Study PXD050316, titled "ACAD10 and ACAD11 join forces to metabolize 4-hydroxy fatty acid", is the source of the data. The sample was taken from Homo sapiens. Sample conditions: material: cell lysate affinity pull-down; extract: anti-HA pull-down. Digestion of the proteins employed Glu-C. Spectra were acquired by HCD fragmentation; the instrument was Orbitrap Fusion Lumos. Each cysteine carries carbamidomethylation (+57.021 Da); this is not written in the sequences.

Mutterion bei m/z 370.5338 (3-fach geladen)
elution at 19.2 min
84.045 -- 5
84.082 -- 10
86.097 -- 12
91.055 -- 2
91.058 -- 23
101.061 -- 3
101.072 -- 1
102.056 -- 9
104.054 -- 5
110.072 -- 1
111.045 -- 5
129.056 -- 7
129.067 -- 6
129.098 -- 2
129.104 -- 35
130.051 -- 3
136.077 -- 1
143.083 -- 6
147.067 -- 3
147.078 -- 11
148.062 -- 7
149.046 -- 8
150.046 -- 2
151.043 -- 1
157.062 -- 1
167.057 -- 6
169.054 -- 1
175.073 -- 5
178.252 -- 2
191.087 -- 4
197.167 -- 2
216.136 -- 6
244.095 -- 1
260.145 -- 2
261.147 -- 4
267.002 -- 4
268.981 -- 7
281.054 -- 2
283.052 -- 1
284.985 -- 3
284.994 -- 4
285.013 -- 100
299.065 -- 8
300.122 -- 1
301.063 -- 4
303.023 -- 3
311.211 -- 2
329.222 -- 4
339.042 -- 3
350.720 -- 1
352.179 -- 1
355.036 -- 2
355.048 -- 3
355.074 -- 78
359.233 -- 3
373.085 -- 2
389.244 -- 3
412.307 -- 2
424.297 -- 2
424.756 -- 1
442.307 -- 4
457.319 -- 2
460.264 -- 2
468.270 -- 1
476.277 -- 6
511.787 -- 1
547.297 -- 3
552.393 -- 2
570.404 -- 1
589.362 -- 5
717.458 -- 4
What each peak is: 148.062: y_1 +E | 261.147: y_2 +L | 389.244: y_3 +K | 476.277: y_4 +S | 589.362: y_5 +I | 717.458: y_6 +K | 359.233: y_6²⁺ | 424.756: y_7²⁺ +M | 468.270: y_8²⁺ +S | 511.787: y_9²⁺ +S | 175.073: b_2 +SS | 130.051: y_1-H2O | 350.720: y_6-NH3²⁺ | 157.062: b_2-H2O | 244.095: b_3-H2O | 352.179: b_7-H2O²⁺ | 147.078: a_2 | 84.045: E-H2O immonium | 84.082: K-NH3 immonium | 86.097: L/I immonium | 102.056: E immonium | 104.054: M immonium
Suggested sequence: SSSMKISKLE - 99%
Mods: none; Error: -0.2 ppm; Share of listed intensity explained: 21%; Backbone bonds with an ion: 9 of 9; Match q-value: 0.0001; Source protein: E3 ubiquitin-protein ligase RBBP6 (RBBP6, Q7Z6E9); Location: 1162-1171; Precursor neutral mass: 1108.580 Da; Order not fixed by the main ion series: none